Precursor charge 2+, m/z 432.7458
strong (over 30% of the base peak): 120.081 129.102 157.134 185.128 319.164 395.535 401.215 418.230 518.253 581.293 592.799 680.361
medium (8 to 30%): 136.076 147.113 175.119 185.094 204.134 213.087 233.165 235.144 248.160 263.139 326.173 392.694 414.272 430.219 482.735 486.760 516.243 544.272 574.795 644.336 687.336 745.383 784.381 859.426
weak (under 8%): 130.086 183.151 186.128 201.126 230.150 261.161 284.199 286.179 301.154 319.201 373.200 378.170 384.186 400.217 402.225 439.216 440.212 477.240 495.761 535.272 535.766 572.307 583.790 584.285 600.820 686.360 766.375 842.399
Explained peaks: 147.113 is y1 +K, 204.134 is y2 +G, 319.164 is y3 +D, 418.230 is y4 +V, 581.293 is y5 +Y, 680.361 is y6 +V, 185.128 is b2 +AI, 284.199 is b3 +V, 129.102 is y1-H2O, 130.086 is y1-NH3, 301.154 is y3-H2O, 400.217 is y4-H2O, 157.134 is a2, 136.076 is imm Y
Matches:
1. AIVYVDGK (0.99)
Modified residues: none | Calculated monoisotopic mass: 863.4753 Da | Intensity explained: 37% | Bonds covered: 6 of 7 | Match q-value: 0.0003 | Protein's organism: Akkermansia muciniphila | Order taken from the database: A1-I2
Another precursor seems to contribute: LPDLNTKDPER/3 at m/z 433.23, with 175.119 is y1, 326.173 is b3, 401.215 is y3, 516.243 is y4, 644.336 is y5, 745.383 is y6, 859.426 is y7

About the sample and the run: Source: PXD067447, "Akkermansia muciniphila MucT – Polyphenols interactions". This sample is of Akkermansia muciniphila ATCC BAA-835 origin. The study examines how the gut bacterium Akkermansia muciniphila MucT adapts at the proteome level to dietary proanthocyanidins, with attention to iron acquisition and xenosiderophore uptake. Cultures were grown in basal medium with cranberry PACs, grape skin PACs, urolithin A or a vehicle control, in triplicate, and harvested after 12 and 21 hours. The sample: strain: MucT (ATCC BAA-835); material: cells; medium: basal medium; treatment: vehicle control; time: 12 h. The digest was prepared with trypsin. Precursors were fragmented using HCD; instrument: Orbitrap Exploris 480.